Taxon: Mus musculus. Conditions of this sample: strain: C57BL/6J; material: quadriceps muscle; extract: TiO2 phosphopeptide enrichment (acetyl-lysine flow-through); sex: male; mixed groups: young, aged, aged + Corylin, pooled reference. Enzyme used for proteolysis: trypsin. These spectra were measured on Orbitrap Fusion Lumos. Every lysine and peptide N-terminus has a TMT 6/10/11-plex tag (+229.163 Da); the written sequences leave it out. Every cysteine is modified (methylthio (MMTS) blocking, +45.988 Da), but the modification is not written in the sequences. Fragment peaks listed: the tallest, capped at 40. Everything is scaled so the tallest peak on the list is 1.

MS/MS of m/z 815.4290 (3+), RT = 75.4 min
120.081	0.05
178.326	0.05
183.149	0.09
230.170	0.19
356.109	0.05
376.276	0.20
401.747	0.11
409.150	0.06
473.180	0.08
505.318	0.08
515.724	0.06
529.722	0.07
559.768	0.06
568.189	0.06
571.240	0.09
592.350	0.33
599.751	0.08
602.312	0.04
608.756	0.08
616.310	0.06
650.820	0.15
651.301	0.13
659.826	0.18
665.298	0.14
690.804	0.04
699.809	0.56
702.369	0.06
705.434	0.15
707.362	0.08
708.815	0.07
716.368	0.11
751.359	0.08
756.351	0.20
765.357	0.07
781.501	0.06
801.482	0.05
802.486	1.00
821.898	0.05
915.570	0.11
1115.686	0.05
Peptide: CRS[Phospho]DQLTGLSLLPLSEK
Confidence: near certain, 99%
Molecular formula: C96[13C]8H181N24[15N]2O34PS2 | Theoretical neutral mass: 2443.2622 Da | Precursor mass error: +1.2 ppm | Share of listed intensity explained: 80% | Cleavages seen: 12 of 16 | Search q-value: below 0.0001 | Protein match: Plectin (Plec, Q9QXS1) | Position in protein: 3343-3359 | Residues whose order the peaks leave open: C1-D4, T7-G8
Assignments:
802.486 y5
699.809 b10-18^2
592.350 y3
756.351 b11-18^2
376.276 y1
230.170 intact tag
659.826 b10-98^2
705.434 y4
665.298 b9^2
915.570 y6
716.368 b11-98^2
401.747 y5^2
571.240 b7-18^2
599.751 b8-18^2
608.756 b8^2
505.318 y2
473.180 b5^2
529.722 b6^2
708.815 b10^2
765.357 b11^2
409.150 b4^2
559.768 b8-98^2
616.310 b9-98^2
1115.686 y8
821.898 b12^2